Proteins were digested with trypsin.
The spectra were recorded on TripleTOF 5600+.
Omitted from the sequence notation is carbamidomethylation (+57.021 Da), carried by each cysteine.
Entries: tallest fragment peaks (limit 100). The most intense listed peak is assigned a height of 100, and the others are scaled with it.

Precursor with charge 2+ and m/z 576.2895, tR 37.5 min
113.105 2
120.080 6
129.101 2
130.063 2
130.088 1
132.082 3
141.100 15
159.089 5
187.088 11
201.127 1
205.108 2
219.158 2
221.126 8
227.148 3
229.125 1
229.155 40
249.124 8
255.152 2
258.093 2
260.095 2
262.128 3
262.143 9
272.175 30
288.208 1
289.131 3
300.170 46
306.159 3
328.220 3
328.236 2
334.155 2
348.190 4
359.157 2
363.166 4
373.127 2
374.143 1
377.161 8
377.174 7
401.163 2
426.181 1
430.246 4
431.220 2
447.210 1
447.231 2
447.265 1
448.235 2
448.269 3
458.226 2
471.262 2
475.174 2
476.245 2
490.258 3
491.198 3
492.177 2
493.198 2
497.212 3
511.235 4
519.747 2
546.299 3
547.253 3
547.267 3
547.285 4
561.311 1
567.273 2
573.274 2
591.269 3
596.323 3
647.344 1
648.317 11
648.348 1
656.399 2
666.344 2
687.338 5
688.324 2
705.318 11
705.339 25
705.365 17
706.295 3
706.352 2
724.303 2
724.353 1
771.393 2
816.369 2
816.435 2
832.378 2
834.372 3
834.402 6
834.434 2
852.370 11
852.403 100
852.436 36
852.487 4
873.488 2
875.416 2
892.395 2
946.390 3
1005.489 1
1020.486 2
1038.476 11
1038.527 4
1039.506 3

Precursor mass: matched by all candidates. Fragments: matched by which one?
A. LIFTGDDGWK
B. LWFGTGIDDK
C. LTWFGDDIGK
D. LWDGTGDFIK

Chosen: B (LWFGTGIDDK). Matched fragment ions of the b and y series: 3 for A, 11 for B, 3 for C and 6 for D.

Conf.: 0.99
Fragment assignments:
* 120.08 = Imm-F
* 129.10 = y1-H2O
* 130.09 = y1-NH3
* 159.09 = Imm-W
* 262.14 = y2
* 272.18 = a2
* 300.17 = b2
* 306.16 = internal WF-CO
* 334.16 = internal WF
* 359.16 = y3-H2O
* 363.17 = internal FGTG
* 377.16 = y3
* 401.16 = internal GIDD
* 447.23 = b3
* 490.26 = y4
* 511.24 = y9-NH3^2+
* 519.75 = y9^2+
* 547.27 = y5
* 648.32 = y6
* 687.34 = y7-H2O
* 688.32 = y7-NH3
* 705.34 = y7
* 834.40 = y8-H2O
* 852.40 = y8
* 1020.49 = y9-H2O
* 1038.48 = y9